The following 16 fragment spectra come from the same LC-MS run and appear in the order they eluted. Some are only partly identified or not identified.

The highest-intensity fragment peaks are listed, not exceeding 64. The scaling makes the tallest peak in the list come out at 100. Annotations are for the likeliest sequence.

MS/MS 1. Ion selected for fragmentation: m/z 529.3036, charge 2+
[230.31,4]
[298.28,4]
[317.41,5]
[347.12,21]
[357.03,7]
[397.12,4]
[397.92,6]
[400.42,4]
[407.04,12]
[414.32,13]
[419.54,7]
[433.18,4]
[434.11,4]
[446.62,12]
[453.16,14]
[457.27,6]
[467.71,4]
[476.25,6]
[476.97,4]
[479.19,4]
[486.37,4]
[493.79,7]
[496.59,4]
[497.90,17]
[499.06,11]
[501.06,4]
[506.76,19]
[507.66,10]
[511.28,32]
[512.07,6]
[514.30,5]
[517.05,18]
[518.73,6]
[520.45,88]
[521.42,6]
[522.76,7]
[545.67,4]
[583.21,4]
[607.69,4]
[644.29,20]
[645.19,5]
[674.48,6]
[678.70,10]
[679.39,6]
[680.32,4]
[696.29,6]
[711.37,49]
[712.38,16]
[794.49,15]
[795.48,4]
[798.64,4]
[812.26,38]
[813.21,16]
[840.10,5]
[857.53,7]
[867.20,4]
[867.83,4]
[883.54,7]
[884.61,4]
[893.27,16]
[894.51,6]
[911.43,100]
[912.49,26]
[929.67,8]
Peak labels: none made
Likeliest peptide: unidentified

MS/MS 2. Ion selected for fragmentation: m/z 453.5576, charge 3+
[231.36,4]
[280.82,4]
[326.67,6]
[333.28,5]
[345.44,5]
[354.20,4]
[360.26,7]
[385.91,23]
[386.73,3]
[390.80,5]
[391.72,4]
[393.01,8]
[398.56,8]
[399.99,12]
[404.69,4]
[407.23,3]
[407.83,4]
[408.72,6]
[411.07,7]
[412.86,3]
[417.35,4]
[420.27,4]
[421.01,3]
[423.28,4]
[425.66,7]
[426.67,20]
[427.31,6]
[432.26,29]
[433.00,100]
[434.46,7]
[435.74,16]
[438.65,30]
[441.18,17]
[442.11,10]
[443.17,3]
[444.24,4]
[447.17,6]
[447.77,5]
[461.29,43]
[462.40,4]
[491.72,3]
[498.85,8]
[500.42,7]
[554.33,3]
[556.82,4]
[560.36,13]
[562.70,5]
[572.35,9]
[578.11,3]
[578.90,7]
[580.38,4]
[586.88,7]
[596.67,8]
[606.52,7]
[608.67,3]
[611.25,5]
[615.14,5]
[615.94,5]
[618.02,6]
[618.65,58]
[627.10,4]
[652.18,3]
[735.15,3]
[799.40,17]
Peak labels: 360.26 y3 | 399.99 b6²⁺ | 441.18 b7-NH3²⁺ or b7-H2O²⁺ | 461.29 y4 | 462.40 y4 M+1 | 498.85 y8²⁺ | 560.36 y5 | 652.18 b5 | 799.40 b6
Likeliest peptide: M[+15.9949]SKEC[+57.0215]FVTGRK
Certainty: very strong, 99%
Formula: C56H95N17O18S2
Bonds covered: 5 of 10

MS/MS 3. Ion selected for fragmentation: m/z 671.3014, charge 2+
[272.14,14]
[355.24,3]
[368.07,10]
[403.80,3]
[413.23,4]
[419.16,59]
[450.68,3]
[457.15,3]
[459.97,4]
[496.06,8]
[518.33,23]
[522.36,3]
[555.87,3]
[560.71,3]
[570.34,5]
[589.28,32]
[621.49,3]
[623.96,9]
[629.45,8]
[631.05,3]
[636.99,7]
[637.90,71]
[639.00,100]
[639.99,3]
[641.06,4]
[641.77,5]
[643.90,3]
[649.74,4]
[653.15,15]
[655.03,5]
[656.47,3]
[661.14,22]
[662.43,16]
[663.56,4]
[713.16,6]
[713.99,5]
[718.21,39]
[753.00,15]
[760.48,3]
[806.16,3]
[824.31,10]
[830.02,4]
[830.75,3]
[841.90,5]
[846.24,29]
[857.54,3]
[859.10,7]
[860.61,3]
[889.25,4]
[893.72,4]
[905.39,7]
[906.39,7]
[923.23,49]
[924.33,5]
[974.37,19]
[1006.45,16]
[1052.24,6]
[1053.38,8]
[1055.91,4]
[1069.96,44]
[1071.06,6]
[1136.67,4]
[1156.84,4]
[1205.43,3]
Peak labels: 272.14 y2 | 368.07 b3 | 419.16 y3 | 496.06 b4 | 518.33 y4 | 589.28 y5 | 623.96 b5 | 662.43 p-H2O²⁺ | 718.21 y6 | 753.00 b6 | 806.16 b7-H2O | 824.31 b7 | 846.24 y7 | 905.39 b8-H2O | 906.39 b8-NH3 | 923.23 b8 | 924.33 b8 M+1 | 974.37 y8 | 1052.24 b9-H2O | 1053.38 b9-NH3
Likeliest peptide: M[+15.9949]GYQQEAVM[+15.9949]PR
Certainty: very strong, 99%
Formula: C55H88N16O19S2
Bonds covered: 7 of 10

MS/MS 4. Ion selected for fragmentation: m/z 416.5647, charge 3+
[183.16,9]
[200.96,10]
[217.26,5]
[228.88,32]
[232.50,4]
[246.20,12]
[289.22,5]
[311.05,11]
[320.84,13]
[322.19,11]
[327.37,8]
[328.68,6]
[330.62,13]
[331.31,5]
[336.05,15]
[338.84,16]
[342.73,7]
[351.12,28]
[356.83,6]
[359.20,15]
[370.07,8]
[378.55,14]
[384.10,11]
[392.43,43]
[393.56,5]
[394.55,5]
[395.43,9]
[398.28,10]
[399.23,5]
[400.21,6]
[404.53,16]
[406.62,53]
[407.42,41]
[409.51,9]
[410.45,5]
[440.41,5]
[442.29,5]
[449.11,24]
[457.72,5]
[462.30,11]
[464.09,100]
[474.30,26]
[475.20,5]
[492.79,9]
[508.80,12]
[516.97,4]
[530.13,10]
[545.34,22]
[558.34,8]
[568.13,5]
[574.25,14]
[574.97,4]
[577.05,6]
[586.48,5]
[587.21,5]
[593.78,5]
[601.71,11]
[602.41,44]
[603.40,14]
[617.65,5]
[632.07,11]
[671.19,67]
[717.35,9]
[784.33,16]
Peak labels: 336.05 b8²⁺ | 351.12 y3 | 392.43 b9²⁺ | 449.11 b10²⁺ | 464.09 y4 | 545.34 y11²⁺ | 671.19 b8 | 784.33 b9
Likeliest peptide: ASAKGANAIIGM[+15.9949]K
Certainty: strong, 90%
Formula: C52H94N16O17S
Bonds covered: 4 of 12

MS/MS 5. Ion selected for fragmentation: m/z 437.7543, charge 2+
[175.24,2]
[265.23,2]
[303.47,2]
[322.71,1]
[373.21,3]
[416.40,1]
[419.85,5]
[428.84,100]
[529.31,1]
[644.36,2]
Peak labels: 175.24 y1 | 373.21 y6²⁺ | 416.40 y3 | 428.84 p-H2O²⁺
Likeliest peptide: ETDLLKR
Certainty: very strong, 99%
Formula: C37H67N11O13
Bonds covered: 3 of 6

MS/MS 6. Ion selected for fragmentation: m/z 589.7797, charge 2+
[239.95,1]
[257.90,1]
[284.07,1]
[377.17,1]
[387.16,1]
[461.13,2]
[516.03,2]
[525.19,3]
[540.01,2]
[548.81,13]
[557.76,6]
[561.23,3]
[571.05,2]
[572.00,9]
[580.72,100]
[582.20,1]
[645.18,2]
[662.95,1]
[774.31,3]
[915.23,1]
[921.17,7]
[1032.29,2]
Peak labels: none made
Likeliest peptide: not identified

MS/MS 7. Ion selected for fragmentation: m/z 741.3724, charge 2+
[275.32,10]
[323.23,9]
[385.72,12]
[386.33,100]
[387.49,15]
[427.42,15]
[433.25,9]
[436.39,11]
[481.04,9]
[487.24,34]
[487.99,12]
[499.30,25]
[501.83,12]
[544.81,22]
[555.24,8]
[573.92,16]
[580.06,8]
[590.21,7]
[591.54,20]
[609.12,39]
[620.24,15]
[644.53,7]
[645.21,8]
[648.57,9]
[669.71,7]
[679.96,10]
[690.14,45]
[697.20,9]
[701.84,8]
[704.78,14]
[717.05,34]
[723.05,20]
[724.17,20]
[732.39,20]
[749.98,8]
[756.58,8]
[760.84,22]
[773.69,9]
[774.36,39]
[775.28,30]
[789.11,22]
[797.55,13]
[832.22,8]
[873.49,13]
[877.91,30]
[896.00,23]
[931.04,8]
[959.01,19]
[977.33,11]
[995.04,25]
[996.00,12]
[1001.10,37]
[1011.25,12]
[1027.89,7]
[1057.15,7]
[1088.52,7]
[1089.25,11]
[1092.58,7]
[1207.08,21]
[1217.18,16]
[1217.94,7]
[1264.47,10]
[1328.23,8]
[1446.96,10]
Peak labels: 481.04 b4 | 487.24 y4 | 609.12 y12²⁺ or b6 | 717.05 y6 | 774.36 y7 | 877.91 b9-H2O | 896.00 b9 | 995.04 b10 | 996.00 b10 M+1 | 1001.10 y10 | 1207.08 b12 | 1217.18 y12
Likeliest peptide: YTESGAVGMVPDKK
Certainty: very strong, 99%
Formula: C64H104N16O22S
Bonds covered: 7 of 13

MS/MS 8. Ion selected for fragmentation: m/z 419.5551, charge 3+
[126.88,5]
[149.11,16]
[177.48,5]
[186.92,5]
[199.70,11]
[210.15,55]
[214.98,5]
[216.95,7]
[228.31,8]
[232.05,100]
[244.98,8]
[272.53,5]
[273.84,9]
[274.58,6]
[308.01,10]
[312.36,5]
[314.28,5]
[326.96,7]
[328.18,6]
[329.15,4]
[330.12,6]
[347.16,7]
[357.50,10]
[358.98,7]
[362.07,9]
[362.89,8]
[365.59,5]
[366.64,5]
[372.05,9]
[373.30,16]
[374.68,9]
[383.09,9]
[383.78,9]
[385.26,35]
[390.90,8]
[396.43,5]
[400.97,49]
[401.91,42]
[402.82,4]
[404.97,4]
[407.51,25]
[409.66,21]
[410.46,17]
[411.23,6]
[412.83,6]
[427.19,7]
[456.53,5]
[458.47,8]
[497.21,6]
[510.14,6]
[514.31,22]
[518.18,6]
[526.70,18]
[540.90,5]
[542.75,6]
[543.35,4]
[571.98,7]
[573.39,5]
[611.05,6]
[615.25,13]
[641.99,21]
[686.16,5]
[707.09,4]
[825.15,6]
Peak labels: 186.92 b2 | 308.01 y5²⁺ | 357.50 y6²⁺ | 372.05 b7²⁺ | 385.26 y3 | 514.31 y4 | 543.35 b5 | 615.25 y5
Likeliest peptide: GENIEVTEPIR
Certainty: strong, 95%
Formula: C53H89N15O20
Bonds covered: 5 of 10

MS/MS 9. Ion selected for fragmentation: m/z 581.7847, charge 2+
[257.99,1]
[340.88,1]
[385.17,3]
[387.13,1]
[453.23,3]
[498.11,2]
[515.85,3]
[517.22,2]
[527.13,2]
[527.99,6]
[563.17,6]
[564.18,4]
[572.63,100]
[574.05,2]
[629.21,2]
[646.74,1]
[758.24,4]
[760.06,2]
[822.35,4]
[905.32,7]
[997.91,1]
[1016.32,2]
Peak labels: 257.99 b2 | 385.17 y3 | 387.13 b3-H2O | 453.23 y7²⁺ | 498.11 y4 | 572.63 p-H2O²⁺ | 629.21 y5 | 758.24 y6 | 905.32 y7 | 1016.32 b8
Likeliest peptide: EQFEMLTHK
Certainty: very strong, 99%
Formula: C51H79N13O16S
Bonds covered: 6 of 8

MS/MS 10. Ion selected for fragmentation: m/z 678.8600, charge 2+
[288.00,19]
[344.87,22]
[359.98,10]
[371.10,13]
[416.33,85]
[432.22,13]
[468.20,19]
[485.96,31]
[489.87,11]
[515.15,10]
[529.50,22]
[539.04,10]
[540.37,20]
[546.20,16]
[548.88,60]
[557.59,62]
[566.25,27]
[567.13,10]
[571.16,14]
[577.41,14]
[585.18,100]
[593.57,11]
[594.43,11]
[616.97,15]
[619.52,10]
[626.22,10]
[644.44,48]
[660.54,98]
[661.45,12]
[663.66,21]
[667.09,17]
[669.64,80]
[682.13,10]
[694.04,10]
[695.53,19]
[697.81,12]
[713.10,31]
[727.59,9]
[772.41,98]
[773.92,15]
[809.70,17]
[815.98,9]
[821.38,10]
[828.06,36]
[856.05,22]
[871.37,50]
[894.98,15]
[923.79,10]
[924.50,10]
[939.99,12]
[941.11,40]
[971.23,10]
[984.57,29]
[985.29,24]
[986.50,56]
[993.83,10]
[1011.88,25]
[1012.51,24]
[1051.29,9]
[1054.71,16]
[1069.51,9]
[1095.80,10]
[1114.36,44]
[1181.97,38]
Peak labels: 288.00 y2 | 344.87 y3 | 371.10 b3 | 416.33 y4 | 468.20 b4-H2O | 485.96 b4 | 557.59 y10²⁺ | 585.18 b5 | 626.22 y6-H2O | 644.44 y6 | 669.64 p-H2O²⁺ | 713.10 b6 | 772.41 y7 | 828.06 b7 | 871.37 y8 | 941.11 b8 | 986.50 y9 | 1012.51 b9 | 1069.51 b10 | 1114.36 y10
Likeliest peptide: LEQDVQDIAGLR
Certainty: very strong, 99%
Formula: C57H97N17O21
Bonds covered: 9 of 11

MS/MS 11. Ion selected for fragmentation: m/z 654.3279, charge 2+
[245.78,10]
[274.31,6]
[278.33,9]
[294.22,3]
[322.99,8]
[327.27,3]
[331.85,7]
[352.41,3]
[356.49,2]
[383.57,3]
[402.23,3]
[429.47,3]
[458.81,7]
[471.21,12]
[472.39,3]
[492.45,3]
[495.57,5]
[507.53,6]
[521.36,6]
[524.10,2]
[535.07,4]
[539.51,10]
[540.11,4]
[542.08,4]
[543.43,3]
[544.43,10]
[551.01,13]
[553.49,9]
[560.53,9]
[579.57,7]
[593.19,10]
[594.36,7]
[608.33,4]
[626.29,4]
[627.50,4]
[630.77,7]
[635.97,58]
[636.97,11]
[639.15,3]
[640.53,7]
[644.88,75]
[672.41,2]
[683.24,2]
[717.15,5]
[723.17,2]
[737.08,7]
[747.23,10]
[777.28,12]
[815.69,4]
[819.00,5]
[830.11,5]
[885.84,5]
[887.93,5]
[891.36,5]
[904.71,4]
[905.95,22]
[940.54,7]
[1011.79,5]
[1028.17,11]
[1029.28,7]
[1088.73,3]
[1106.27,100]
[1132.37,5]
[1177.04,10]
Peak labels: none made
Likeliest peptide: not identified

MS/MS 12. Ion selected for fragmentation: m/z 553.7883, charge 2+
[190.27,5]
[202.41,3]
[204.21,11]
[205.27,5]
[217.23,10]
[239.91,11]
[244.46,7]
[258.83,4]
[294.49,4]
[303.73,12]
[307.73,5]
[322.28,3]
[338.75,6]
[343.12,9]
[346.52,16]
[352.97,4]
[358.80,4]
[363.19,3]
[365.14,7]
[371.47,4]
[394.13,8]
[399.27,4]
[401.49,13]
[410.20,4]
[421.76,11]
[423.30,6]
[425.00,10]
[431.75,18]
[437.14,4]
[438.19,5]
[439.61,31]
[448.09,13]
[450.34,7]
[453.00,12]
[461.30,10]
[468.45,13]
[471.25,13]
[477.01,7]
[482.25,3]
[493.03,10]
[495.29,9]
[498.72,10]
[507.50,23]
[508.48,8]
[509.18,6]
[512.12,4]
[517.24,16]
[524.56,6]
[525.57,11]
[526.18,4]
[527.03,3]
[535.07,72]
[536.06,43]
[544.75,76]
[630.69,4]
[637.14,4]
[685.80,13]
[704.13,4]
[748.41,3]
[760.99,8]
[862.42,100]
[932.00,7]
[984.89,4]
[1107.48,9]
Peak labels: 217.23 a2 | 346.52 b3 | 401.49 y3 | 431.75 y7²⁺ | 544.75 p-H2O²⁺ | 630.69 y5 | 862.42 y7
Likeliest peptide: MITMDNIIR
Certainty: strong, 85%
Alternative assignments: none of these [very weak, 15%]
Formula: C46H83N13O14S2
Bonds covered: 4 of 8

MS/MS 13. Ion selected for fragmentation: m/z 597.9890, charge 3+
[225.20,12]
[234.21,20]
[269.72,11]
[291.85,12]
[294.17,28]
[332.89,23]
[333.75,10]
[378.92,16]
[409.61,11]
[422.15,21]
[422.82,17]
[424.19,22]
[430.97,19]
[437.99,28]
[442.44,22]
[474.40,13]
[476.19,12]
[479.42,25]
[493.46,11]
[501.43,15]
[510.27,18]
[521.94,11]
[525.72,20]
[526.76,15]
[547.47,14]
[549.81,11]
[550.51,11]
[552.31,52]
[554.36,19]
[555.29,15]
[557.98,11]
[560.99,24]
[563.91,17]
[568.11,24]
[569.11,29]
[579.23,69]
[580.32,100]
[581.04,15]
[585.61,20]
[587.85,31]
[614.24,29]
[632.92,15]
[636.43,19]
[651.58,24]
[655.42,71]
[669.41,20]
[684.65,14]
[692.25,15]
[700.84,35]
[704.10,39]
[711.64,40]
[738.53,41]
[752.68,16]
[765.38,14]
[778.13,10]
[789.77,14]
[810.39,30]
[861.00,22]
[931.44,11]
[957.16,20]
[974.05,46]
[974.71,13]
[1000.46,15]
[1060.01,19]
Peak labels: 409.61 y7²⁺ | 430.97 b9²⁺ | 501.43 y9²⁺ | 557.98 y5 | 569.11 b11²⁺ | 587.85 b6 | 655.42 y6 | 810.39 y15²⁺ | 861.00 b9 | 974.05 b10
Likeliest peptide: TANSLTSDAIYPGQILK
Certainty: strong, 90%
Formula: C79H130N20O27
Bonds covered: 7 of 16

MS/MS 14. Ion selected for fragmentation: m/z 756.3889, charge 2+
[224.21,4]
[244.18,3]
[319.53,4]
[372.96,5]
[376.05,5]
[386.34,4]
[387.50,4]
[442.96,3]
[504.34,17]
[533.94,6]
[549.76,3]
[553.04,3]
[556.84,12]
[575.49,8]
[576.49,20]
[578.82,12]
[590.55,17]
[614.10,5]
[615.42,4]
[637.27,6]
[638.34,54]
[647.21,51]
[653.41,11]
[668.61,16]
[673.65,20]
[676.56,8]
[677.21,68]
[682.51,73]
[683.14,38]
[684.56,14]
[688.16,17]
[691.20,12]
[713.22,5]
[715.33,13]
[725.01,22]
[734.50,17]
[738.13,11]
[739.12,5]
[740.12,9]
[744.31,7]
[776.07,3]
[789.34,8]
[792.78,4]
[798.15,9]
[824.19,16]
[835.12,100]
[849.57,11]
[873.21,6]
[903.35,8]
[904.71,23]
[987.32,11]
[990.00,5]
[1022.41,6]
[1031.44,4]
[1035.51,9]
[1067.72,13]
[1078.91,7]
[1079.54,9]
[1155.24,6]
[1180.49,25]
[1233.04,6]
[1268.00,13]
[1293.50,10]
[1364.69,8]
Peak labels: 244.18 b2 | 504.34 b4 | 638.34 b11-H2O²⁺ | 647.21 b11²⁺ | 677.21 y6 | 682.51 b12²⁺ | 688.16 b6 | 824.19 y7 | 835.12 b7 | 1079.54 b9 | 1155.24 y10 | 1180.49 b10 | 1293.50 b11 | 1364.69 b12
Likeliest peptide: SRIM[+15.9949]ALM[+15.9949]PFTLAE
Certainty: very strong, 99%
Formula: C66H110N16O20S2
Bonds covered: 9 of 12

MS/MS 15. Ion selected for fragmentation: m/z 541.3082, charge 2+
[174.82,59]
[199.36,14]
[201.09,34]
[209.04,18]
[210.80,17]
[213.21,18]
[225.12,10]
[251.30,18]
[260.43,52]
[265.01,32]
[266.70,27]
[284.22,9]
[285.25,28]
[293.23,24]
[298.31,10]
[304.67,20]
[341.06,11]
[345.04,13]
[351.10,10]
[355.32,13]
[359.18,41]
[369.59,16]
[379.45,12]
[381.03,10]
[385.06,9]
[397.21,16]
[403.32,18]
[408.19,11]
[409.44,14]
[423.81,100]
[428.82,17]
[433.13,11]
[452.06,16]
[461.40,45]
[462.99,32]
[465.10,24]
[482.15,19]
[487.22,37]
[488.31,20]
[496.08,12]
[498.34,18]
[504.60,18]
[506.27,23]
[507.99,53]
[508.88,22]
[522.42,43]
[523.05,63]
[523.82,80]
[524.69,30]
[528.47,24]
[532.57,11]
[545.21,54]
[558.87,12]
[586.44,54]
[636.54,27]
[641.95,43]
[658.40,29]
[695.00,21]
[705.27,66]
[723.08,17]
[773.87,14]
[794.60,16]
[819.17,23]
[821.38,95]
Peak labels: 174.82 y1 | 341.06 y3-H2O | 359.18 y3 | 532.57 p-H2O²⁺ | 545.21 y5 | 658.40 y6 | 705.27 b6-H2O | 821.38 y7
Likeliest peptide: LFYLGEALR
Certainty: strong, 95%
Formula: C52H80N12O13
Bonds covered: 5 of 8

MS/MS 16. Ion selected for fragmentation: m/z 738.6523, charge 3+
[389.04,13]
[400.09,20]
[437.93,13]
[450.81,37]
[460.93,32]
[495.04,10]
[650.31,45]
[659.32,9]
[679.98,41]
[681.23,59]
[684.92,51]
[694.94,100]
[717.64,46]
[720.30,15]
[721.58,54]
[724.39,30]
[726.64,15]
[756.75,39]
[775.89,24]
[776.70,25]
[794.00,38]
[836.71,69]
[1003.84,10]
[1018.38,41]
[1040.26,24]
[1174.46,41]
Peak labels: none made
Likeliest peptide: no confident match

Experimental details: Sample from Trichococcus patagoniensis. Cells lysed by French press; 40 µg protein run briefly on SDS gel, Coomassie stained, reduced and carbamidomethylated, cut into 4 slices, in-gel trypsin digestion; nanoLC–LTQ-Orbitrap XL MS/MS. Digestion of the proteins employed trypsin. Fragmentation was done with CID. The fragment scans are low resolution (about ±0.5 m/z).